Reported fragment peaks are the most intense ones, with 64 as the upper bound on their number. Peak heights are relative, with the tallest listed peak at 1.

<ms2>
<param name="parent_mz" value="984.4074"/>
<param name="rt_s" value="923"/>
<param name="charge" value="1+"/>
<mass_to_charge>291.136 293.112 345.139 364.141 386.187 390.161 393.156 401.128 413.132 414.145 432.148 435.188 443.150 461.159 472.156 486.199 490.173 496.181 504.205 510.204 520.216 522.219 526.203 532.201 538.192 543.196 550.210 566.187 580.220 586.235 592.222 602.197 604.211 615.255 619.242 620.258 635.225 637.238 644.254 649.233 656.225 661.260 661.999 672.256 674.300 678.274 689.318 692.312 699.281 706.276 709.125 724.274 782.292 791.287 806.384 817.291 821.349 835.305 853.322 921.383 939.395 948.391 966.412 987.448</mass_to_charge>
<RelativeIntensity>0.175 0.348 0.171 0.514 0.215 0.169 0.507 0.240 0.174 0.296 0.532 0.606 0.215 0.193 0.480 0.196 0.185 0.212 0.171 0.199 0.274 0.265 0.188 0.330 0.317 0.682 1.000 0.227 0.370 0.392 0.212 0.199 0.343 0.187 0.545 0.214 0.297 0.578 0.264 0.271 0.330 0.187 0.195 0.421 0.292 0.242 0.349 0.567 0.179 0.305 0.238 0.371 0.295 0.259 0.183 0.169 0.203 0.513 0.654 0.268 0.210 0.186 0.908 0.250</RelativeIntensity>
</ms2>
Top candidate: YEAADSSEL, very strong
Molecular formula: C41H61N9O19 | Calculated mass: 983.4084 Da | Error: -8.4 ppm | Backbone bonds with an ion: 8 of 8 | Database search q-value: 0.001 | Measured neutral mass: 983.400 Da
Fragment matches:
mz,ion
692.312,y7
821.349,y8 +E
293.112,b2 +YE
364.141,b3 +A
435.188,b4 +A
550.210,b5 +D
637.238,b6 +S
724.274,b7 +S
853.322,b8 +E
674.300,y7-18
532.201,b5-18
619.242,b6-18
706.276,b7-18
835.305,b8-18
522.219,a5
966.412,p-18
345.139,internal AADS

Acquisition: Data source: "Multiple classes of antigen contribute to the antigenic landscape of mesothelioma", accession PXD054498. Source organism: Homo sapiens. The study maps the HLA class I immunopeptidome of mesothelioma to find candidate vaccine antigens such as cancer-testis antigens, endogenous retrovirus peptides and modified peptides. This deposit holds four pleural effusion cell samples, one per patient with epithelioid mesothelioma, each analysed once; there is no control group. Experimental condition: material: pleural effusion cells; clinical group: epithelioid malignant pleural mesothelioma; extract: HLA class I peptides (W6/32 immunoprecipitation). Sample preparation did not include digestion with a protease. Data were collected on Bruker Daltonics timsTOF series.